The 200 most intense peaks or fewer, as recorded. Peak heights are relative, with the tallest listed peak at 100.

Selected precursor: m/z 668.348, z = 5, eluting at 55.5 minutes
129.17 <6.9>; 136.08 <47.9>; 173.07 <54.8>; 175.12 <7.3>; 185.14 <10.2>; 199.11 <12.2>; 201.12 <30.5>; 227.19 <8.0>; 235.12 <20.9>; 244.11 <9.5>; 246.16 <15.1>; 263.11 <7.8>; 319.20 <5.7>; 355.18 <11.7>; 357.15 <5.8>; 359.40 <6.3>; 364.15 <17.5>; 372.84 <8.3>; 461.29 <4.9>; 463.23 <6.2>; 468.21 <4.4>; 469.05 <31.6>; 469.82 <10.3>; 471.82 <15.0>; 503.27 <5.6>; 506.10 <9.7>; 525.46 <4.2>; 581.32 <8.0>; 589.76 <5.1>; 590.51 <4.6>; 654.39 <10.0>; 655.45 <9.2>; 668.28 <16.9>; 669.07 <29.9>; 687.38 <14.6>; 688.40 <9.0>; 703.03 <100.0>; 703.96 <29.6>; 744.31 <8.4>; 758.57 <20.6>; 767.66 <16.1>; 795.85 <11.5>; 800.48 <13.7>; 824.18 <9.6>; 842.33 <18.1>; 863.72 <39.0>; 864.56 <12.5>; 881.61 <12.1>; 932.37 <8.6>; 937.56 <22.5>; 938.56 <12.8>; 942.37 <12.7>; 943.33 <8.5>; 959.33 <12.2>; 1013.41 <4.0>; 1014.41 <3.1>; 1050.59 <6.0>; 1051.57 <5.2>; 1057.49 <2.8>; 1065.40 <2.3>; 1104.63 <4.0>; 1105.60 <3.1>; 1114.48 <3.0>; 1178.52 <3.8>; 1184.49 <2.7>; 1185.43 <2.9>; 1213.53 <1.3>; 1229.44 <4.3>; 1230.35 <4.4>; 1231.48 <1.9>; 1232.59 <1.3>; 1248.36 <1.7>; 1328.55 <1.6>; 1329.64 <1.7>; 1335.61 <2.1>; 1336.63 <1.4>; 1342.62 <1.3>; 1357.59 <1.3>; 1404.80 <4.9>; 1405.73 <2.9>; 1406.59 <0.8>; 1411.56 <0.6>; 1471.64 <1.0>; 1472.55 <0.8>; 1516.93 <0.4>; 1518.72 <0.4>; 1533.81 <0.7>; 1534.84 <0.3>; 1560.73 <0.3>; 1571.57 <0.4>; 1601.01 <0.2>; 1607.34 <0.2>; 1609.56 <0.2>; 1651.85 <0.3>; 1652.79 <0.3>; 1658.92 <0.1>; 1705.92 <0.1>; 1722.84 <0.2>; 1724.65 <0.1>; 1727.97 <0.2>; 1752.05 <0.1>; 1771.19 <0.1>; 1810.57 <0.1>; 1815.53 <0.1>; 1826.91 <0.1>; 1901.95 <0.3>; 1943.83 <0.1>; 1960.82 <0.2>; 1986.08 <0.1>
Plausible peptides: {"SLYVDTAPM[Oxidation]RGQIQDIEPEQIHLAIKEAR": 0.99}
PTMs: oxidation on M9 | Molecular formula: C145H237N41O47S | Theoretical neutral mass: 3336.7136 Da | Explained intensity: 51% | Backbone bonds with an ion: 18 of 28 | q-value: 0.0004 | Order not shown by the fragments: S1-L2, D5-A7, P8-Q12, I13-Q14, A24-I25, K26-E27
Annotation: 136.08 = imm. Y; 173.07 = a(2); 175.12 = y(1); 201.12 = b(2); 246.16 = y(2); 357.15 = y(3)-18; 364.15 = b(3); 463.23 = b(4); 503.27 = y(4); 589.76 = y(10)^2+; 654.39 = y(11)^2+; 687.38 = y(6); 703.03 = y(12)^2+; 767.66 = y(13)^2+; 800.48 = y(7); 824.18 = y(14)^2+; 863.72 = y(22)^3+; 881.61 = y(15)^2+; 937.56 = y(8); 938.56 = y(8) isotope; 959.33 = y(25)^3+; 1050.59 = y(9); 1335.61 = b(12); 1336.63 = b(12) isotope; 1404.80 = y(12); 1405.73 = y(12) isotope

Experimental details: Enzyme used for proteolysis: trypsin. Instrument: Orbitrap Fusion, HCD. Expect fragment mass errors of up to 0.5 m/z.